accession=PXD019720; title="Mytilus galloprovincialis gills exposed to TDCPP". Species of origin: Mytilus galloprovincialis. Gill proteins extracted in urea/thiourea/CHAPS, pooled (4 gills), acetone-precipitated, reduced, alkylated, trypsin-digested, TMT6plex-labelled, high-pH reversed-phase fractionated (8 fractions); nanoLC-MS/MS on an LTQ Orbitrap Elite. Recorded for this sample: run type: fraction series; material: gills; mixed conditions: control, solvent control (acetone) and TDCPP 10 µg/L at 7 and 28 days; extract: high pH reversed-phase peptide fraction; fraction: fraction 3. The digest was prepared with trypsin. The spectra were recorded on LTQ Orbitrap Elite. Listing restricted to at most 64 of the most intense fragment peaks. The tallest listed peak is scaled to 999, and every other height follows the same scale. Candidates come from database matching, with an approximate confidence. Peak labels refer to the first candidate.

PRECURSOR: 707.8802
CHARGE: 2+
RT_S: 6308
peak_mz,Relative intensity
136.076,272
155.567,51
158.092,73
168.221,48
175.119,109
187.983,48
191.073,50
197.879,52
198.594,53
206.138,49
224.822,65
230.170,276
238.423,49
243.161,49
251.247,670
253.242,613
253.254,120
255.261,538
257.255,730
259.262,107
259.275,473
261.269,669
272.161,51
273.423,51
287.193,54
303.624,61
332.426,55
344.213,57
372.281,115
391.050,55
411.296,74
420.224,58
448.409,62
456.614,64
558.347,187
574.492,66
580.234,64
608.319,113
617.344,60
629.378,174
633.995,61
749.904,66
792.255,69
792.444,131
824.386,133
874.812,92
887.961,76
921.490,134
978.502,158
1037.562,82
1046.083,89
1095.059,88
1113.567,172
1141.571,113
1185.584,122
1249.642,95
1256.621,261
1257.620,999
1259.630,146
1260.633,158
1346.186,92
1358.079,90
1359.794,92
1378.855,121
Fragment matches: y1 175.119; b1 287.193; b4 558.347; b5 629.378; b6 792.444; b7 921.490; b8 978.502; b9 1141.571; y1-NH3 158.092; y3-NH3 420.224; a2 372.281; immonium Y 136.076; tag ion 230.170
Best hit: [+229.1629]-GIGTAYEGYVR
Match probability: 0.98
Mods: a TMT 6/10/11-plex tag on the N-terminus
Chemical formula: C61[13C]4H100N15[15N]O19
Calculated mass: 1413.7455 Da
Mass error: +0.2 ppm
Matched intensity: 18%
Backbone bonds with an ion: 8 of 10
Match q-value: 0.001
Precursor neutral mass: 1413.746 Da